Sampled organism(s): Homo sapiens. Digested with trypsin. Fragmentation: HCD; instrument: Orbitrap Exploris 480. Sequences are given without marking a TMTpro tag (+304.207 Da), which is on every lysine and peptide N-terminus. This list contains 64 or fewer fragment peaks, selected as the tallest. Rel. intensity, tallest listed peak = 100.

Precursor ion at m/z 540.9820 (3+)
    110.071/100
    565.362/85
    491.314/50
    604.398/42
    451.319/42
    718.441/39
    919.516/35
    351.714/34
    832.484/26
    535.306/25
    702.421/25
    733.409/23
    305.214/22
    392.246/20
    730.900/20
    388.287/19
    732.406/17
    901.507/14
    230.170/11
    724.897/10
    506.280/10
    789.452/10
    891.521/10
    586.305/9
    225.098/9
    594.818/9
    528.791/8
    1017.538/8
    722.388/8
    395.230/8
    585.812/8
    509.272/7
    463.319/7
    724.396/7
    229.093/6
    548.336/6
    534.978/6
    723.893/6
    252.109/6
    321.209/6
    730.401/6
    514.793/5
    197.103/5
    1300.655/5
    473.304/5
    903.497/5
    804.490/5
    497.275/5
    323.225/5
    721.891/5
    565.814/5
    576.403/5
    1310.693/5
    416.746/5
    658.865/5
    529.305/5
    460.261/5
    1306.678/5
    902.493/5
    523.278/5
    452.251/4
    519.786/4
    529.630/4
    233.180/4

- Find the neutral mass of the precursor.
  Subtract 1.00728 from the m/z and multiply the result by 3: 1619.924 Da.

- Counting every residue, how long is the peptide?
  The peptide has 9 residues.

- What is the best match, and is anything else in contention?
    M[Oxidation]LPGLSHNK | highly likely

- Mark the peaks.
    110.07 imm(H)
  197.10 internal SH-CO
  225.10 internal SH
  252.11 internal HN
  305.21 intact tag
  351.71 y3^2
  395.23 y4^2
  451.32 y1
  452.25 b1
  519.79 b7-H2O^2
  528.79 b7^2
  534.98 p-H2O^3
  535.31 p-NH3^3
  548.34 y2-NH3
  565.36 y2
  585.81 b8^2
  702.42 y3
  789.45 y4
  832.48 b5
  901.51 b6-H2O
  919.52 b6